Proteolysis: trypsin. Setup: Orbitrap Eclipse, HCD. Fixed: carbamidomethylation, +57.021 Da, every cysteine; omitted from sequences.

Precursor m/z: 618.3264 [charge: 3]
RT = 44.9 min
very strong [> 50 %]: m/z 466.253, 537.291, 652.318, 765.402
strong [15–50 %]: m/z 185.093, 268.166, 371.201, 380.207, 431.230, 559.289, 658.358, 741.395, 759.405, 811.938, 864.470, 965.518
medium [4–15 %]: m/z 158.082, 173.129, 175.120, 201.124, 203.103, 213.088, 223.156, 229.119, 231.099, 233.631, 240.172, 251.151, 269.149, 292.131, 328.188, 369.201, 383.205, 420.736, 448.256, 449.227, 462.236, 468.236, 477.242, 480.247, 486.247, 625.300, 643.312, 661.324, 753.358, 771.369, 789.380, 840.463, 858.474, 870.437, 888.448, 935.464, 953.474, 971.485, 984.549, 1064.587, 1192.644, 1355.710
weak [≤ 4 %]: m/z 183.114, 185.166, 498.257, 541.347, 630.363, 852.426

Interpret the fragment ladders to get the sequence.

The precursor is at m/z 618.3264, its charge is 3+, and its neutral mass is 1851.957 Da.

In the y series, reading runs from the C-terminus and begins at water plus a proton (19.018):
y1 175.120: +156.102 = R
y3 369.201: +194.081 = a gap consistent with G + H
y4 466.253: +97.052 = P
y5 537.291: +71.038 = A
y6 652.318: +115.027 = D
y7 765.402: +113.084 = L/I
y8 864.470: +99.068 = V
y9 965.518: +101.048 = T
y10 1064.587: +99.069 = V
y11 1192.644: +128.057 = Q
y12 1355.710: +163.066 = Y
From the final y ion to the full peptide (MH+): 497.25 = residues left unassigned

Stepping through the b ions from the N-terminus, beginning from a proton (1.007):
b2 231.099: +230.092 = a gap consistent with E + T, or M + V
b 498.257: +267.158 = residues left unassigned
b 661.324: +163.067 = Y
b 789.380: +128.056 = Q
b 888.448: +99.068 = V

Reading, N- to C-terminus: [gap 230.092][gap 267.158]YQVTVLDAP[gap 194.081]R (unresolved stretches are given as masses). Each L may be isoleucine.

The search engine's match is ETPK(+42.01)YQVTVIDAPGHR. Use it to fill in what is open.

ET weighs 230.090, for the gap of 230.092.
PK(+42.01) weighs 267.158, for the gap of 267.158.
GH weighs 194.080, for the gap of 194.081.
Whole peptide: calculated 1851.948 Da, measured 1851.957.

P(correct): 99%
Explained peaks:
int. VT-CO	173.13
y1	175.12
int. VT-H2O	183.11
int. VT	201.12
a2	203.10
b2-H2O	213.09
int. ID	229.12
b2	231.10
y4²⁺	233.63
int. PK(+42.01)-CO	240.17
int. PK(+42.01)	268.17
y5²⁺	269.15
int. YQ	292.13
int. VID	328.19
y3	369.20
y7²⁺	383.21
int. PK(+42.01)Y	431.23
y4-NH3	449.23
int. K(+42.01)YQ	462.24
y4	466.25
b4-H2O	480.25
b8-H2O²⁺	486.25
b4	498.26
y5	537.29
int. PK(+42.01)YQ	559.29
b5-H2O	643.31
y6	652.32
int. PK(+42.01)YQV	658.36
b5	661.32
int. PK(+42.01)YQVT	759.41
y7	765.40
b6-H2O	771.37
b6	789.38
y14²⁺	811.94
y8	864.47
b7-H2O	870.44
b7	888.45
y9	965.52
b8-H2O	971.49
y10	1064.59
y11	1192.64
y12	1355.71